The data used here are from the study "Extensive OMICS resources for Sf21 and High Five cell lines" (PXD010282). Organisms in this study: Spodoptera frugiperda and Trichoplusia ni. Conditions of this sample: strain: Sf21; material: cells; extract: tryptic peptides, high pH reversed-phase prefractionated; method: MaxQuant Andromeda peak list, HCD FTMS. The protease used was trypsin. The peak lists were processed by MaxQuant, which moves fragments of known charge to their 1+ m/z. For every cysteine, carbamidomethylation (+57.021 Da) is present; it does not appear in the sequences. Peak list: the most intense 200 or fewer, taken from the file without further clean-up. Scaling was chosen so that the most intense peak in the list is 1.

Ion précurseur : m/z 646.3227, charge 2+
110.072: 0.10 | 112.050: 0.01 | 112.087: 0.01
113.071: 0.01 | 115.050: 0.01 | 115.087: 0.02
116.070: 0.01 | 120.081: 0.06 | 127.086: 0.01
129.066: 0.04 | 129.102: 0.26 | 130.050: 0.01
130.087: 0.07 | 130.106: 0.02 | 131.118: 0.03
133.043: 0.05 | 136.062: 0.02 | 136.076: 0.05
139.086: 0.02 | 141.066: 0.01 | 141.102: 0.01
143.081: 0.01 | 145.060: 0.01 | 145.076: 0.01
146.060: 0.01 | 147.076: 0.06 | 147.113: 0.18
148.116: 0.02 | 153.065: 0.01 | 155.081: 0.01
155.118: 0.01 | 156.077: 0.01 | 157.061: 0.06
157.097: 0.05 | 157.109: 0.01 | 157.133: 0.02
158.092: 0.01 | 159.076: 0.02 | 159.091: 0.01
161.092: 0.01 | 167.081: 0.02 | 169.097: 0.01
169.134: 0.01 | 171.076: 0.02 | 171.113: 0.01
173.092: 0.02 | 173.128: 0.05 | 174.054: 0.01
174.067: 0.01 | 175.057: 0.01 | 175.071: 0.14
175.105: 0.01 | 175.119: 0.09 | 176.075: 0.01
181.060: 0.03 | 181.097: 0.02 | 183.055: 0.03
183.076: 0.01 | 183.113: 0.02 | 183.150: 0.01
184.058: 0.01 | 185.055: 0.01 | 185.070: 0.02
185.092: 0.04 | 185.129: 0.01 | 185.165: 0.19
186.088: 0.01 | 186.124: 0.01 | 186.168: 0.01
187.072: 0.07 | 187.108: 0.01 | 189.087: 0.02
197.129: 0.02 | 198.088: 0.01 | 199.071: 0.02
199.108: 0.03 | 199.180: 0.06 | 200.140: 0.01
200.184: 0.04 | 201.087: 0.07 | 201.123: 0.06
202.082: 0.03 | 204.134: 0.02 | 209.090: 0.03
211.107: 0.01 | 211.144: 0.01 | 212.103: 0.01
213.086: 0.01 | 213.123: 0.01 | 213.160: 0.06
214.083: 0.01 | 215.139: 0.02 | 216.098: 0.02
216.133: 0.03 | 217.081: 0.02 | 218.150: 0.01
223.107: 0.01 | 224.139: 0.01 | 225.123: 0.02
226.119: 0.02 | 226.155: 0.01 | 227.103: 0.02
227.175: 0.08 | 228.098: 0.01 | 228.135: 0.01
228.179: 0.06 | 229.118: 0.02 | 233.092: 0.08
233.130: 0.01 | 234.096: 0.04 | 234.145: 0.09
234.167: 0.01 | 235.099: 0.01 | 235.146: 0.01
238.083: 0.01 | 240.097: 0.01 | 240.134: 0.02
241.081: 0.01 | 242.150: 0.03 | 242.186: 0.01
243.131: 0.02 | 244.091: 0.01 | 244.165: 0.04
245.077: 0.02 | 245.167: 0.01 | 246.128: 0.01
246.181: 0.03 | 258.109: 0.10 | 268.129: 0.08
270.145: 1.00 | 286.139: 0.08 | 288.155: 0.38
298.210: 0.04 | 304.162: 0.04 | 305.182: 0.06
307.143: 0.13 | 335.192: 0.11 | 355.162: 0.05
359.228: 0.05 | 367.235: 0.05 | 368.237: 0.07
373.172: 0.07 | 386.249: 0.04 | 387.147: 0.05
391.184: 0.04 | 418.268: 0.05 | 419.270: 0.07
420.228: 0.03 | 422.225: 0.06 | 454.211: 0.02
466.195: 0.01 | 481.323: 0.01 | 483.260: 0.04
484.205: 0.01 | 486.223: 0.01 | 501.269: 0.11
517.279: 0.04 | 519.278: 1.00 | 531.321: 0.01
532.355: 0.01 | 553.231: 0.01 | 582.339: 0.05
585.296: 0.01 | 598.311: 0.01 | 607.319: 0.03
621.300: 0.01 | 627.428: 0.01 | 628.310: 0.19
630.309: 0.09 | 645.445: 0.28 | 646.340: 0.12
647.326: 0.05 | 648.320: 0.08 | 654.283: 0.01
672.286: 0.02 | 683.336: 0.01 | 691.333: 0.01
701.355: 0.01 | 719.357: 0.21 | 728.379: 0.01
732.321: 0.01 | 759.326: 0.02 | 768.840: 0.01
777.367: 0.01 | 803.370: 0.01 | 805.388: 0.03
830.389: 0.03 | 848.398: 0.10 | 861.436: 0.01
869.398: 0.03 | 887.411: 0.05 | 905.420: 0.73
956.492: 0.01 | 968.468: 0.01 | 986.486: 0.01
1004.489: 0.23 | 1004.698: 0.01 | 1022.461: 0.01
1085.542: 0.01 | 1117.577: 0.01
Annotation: 147.11 y1+ +K; 234.15 y2+ +S; 335.19 y3+ +T; 422.23 y4+ +S; 519.28 y5+ +P; 648.32 y6+ +E; 719.36 y7+ +A; 848.40 y8+ +E; 905.42 y9+ +G; 1004.49 y10+ +V; 1117.58 y11+ +L; 175.07 b2+ +SS; 288.16 b3+ +L; 129.10 y1-H2O+; 130.09 y1-NH3+; 216.13 y2-H2O+; 501.27 y5-H2O+; 630.31 y6-H2O+; 830.39 y8-H2O+; 887.41 y9-H2O+; 986.49 y10-H2O+; 157.06 b2-H2O+; 270.15 b3-H2O+; 147.08 a2+; 157.10 internal-VG; 159.08 internal-GE-CO; 161.09 internal-ST-CO; 167.08 internal-PS-H2O; 171.08 internal-ST-H2O; 173.09 internal-EA-CO; 173.13 internal-SL-CO; 183.08 internal-EA-H2O; 183.11 internal-SL-H2O; 185.09 internal-PS; 185.17 internal-LV-CO; 187.07 internal-GE; 189.09 internal-ST; 199.11 internal-EP-CO; 201.09 internal-EA; 201.12 internal-SL; 213.16 internal-LV; 227.10 internal-EP; 240.10 internal-GEA-H2O; 258.11 internal-GEA; 268.13 internal-VGE-H2O; 286.14 internal-VGE; 373.17 internal-PSTS; 130.11 y1-H2O+ iso1; 148.12 y1+ iso1; 176.08 b2+ iso1; 186.17 internal-LV-CO iso1; 235.15 y2+ iso1
Leading candidate: SSLVGEAEPSTSK [0.99]
Mods: none; Elemental formula: C53H90N14O23; Bonds covered: 11 of 12; Neutral mass: 1290.631 Da; Residues whose order the peaks leave open: none